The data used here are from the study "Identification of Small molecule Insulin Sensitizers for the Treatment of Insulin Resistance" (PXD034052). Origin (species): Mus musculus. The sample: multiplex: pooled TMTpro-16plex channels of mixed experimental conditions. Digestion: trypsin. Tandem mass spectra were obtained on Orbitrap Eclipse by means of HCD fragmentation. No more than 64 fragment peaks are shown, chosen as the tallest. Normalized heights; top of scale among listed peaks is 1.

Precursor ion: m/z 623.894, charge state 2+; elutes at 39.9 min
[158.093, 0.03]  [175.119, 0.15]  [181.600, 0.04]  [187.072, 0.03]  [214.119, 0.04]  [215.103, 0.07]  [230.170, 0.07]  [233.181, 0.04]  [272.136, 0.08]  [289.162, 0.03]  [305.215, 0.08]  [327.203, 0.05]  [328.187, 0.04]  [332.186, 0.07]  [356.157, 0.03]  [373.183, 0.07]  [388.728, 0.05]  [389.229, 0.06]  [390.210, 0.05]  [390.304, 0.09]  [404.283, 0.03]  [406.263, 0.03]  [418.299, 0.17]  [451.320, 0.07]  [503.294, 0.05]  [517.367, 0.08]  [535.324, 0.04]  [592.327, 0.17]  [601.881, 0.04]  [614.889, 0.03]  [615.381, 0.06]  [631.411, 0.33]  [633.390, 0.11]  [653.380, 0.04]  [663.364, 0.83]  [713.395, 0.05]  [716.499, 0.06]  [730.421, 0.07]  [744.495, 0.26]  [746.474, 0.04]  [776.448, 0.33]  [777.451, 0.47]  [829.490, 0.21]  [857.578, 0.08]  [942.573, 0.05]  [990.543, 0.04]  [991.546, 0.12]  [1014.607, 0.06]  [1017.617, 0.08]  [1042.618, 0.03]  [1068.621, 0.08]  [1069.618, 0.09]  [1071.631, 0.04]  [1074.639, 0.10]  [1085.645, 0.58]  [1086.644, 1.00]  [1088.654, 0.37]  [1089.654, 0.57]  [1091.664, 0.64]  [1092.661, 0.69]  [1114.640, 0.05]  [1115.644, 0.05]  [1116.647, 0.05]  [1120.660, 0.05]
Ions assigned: y1 +R at 175.119; y2 +N at 289.162; y3 +T at 390.210; y4 +L at 503.294; y6 +NI at 730.421; y7 +V at 829.490; b1 +(tmtpro)-I at 418.299; b2 +V at 517.367; b3 +N at 631.411; b4 +I at 744.495; b5 +L at 857.578; y1-NH3 at 158.093; y2-NH3 at 272.136; y3-NH3 at 373.183; y6-NH3 at 713.395; a1 at 390.304; a4 at 716.499; precursor-H2O++ at 614.889; precursor-NH3++ at 615.381; whole tag at 305.215
Peptide: (tmtpro)-IVNILTNR
Assignment confidence: near certain
Other possibilities: none
Mods: a TMTpro tag on the N-terminus | Molecular formula: C49[13C]7H100N14[15N]2O15 | Calculated mass: 1245.7730 Da | Backbone bonds with an ion: 7 of 7 | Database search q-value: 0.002 | Protein match: Annexin A2 (Anxa2, P07356) | Species: Mus musculus